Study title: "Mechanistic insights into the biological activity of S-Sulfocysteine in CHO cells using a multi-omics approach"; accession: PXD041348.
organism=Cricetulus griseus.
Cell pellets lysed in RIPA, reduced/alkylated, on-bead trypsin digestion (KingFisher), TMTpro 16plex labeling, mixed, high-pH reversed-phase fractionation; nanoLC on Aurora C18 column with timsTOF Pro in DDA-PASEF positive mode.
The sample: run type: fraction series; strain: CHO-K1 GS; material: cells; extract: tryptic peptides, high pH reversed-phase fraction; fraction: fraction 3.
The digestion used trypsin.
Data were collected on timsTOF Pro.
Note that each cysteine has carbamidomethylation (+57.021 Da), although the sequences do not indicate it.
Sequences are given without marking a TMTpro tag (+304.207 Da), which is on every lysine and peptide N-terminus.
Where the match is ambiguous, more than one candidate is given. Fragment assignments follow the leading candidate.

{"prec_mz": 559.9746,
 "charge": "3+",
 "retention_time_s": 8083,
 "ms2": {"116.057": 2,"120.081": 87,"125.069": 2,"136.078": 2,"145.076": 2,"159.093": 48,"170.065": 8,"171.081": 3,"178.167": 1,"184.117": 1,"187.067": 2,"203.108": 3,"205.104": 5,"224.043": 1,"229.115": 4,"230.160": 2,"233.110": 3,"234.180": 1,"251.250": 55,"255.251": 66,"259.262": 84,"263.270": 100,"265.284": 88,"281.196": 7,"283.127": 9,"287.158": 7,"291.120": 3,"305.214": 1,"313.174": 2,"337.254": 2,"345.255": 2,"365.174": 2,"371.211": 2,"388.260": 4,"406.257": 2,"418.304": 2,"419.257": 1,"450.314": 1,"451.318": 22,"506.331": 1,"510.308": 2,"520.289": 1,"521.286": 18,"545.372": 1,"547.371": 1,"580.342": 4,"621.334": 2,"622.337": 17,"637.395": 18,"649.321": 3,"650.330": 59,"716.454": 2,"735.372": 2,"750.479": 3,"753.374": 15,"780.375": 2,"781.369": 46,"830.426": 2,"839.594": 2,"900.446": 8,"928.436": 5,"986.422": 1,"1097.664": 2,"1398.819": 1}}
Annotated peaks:
m/z 451.318: y(1) +K
m/z 637.395: y(2) +W
m/z 750.479: y(3) +L
m/z 406.257: b(1) +T
m/z 521.286: b(2) +D
m/z 650.330: b(3) +E
m/z 781.369: b(4) +M
m/z 928.436: b(5) +F
m/z 622.337: a(3)
m/z 753.374: a(4)
m/z 900.446: a(5)
m/z 120.081: immonium F
m/z 159.093: immonium W
m/z 305.214: cleaved tag
Candidate: TDEMFLWK
How sure: confident, 99%
PTMs: only the fixed ones; Monoisotopic mass: 1676.9093 Da; Mass error: -4.4 ppm; Cleavages seen: 7 of 7; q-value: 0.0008; Residues whose order the peaks leave open: none